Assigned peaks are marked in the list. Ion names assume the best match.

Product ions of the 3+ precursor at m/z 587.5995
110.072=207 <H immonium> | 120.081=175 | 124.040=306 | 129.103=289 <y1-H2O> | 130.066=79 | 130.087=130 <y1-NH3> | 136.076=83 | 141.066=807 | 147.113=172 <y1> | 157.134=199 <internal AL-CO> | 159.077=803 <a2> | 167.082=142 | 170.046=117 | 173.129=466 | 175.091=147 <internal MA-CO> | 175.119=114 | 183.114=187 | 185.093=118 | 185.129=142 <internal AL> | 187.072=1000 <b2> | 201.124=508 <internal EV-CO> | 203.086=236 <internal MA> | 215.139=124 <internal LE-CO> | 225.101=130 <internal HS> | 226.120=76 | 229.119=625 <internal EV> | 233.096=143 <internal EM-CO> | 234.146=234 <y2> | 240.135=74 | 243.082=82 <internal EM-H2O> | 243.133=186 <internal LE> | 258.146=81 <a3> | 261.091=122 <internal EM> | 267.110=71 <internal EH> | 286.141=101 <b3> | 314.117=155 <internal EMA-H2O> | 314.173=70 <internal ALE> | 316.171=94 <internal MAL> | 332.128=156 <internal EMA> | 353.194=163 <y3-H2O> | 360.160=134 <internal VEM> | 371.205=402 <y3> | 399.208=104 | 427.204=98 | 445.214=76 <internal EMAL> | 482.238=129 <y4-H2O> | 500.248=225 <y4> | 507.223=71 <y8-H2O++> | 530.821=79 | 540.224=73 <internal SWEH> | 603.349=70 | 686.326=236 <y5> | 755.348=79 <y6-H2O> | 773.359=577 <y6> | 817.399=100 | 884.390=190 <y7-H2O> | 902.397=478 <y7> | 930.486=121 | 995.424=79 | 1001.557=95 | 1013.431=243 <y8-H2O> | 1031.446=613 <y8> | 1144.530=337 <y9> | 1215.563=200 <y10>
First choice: GEVEMALEESWEHSK
Certainty: firm, 99%
Other contenders: none found
Chemical formula: C75H113N19O28S
Error: +2.5 ppm
Species: Homo sapiens

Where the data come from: Organism of origin: Homo sapiens. Which fragmentation method? HCD.